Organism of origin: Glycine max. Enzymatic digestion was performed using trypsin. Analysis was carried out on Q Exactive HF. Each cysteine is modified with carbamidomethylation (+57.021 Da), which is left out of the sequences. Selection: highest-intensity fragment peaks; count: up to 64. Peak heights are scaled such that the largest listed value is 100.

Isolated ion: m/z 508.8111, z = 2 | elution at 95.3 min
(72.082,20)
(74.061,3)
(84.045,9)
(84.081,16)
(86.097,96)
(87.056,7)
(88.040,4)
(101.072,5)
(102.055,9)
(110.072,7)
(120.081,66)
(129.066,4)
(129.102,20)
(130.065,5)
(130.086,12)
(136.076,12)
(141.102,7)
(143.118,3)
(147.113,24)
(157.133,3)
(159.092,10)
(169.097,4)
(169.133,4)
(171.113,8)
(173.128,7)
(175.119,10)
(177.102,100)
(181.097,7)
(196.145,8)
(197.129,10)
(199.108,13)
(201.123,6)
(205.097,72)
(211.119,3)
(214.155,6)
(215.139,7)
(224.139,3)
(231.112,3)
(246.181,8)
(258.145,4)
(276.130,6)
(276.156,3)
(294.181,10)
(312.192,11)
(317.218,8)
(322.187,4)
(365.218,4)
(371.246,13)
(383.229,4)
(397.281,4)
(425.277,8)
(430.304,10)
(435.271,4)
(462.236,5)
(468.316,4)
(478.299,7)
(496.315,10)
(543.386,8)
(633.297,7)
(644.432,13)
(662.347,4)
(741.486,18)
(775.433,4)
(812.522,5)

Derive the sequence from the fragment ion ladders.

Precursor: m/z 508.8111; charge: 2+; neutral mass: 1015.608 Da.

y ions, from the C-terminus, starting at water plus a proton (19.018):
y1 147.113: +128.095 = K
y2 246.181: +99.068 = V
y3 317.218: +71.037 = A
y4 430.304: +113.086 = L/I
y5 543.386: +113.082 = L/I
y6 644.432: +101.046 = T
y7 741.486: +97.054 = P
y8 812.522: +71.036 = A
Step from the last y ion to MH+: 204.09 = a gap (could be F + G, in either order)

Take a proton (1.007) as the start and read the b series from the N-terminus:
b2 205.097: +204.090 = a gap (could be F + G, in either order)
b3 276.130: +71.033 = A

Together the steps give [204.090 Da]APTLLAVK, with each open stretch written as its mass. L is written for L/I.

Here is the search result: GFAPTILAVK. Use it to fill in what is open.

Gap 204.090 -> GF (204.090)
Total: 1015.607 Da calculated, 1015.608 Da from the precursor.

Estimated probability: 0.99
Assigned peaks: 177.102 a2, 86.097 imm. L/I, 205.097 b2, 120.081 imm. F, 147.113 y1, 129.102 y1-H2O, 72.082 imm. V, 741.486 y7, 84.081 imm. K-NH3, 644.432 y6, 371.246 y7 2+, 199.108 int. PT, 130.086 y1-NH3, 312.192 int. PTI, 496.315 int. PTILA, 197.129 int. TI-H2O, 430.304 y4, 294.181 int. PTI-H2O, 317.218 y3, 543.386 y5, 246.181 y2, 425.277 int. PTIL, 171.113 int. AV, 141.102 int. AP-CO, 215.139 int. TI, 181.097 int. PT-H2O, 276.130 b3, 812.522 y8, 383.229 int. APTI, 169.097 int. AP, 397.281 int. ILAV, 143.118 int. AV-CO, 74.061 imm. T